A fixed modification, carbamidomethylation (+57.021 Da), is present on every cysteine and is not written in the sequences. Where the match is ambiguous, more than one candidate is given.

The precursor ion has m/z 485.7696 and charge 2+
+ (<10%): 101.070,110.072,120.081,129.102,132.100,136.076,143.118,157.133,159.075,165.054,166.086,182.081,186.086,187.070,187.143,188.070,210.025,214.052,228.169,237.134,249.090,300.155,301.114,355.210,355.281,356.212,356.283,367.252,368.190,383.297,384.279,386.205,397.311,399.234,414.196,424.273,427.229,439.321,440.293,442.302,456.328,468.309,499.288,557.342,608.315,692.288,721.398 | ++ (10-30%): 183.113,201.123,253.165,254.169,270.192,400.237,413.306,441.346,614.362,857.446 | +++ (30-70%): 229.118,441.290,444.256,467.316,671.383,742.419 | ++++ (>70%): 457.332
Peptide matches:
  LDAGGIPRTA	near certain, 99%
Calculated mass: 969.5243 Da
Explained intensity: 36%
Cleavages seen: 6 of 9
Protein match: Calcium/calmodulin-dependent protein kinase type II subunit alpha (CAMK2A, Q9UQM7)
Residues: 438-447
Taxon: Homo sapiens
Neutral mass: 969.525 Da
Interpreted peaks: {"742.419": "y8", "444.256": "y4", "229.118": "b2", "671.383": "y7", "857.446": "y9", "201.123": "a2", "614.362": "y6", "427.229": "y4-NH3", "301.114": "int. DAGG", "355.210": "int. PRT", "414.196": "b5", "557.342": "y5", "300.155": "b3", "386.205": "a5", "186.086": "int. AGG"}

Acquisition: The sample derives from Homo sapiens. Experimental condition: material: prefrontal cortex, sarkosyl-insoluble filament extract; clinical group: FTLD-TDP type C; extract: sarkosyl-insoluble, chymotrypsin digest; fraction: 2. For digestion, chymotrypsin was used. Instrument: Q Exactive Plus, HCD.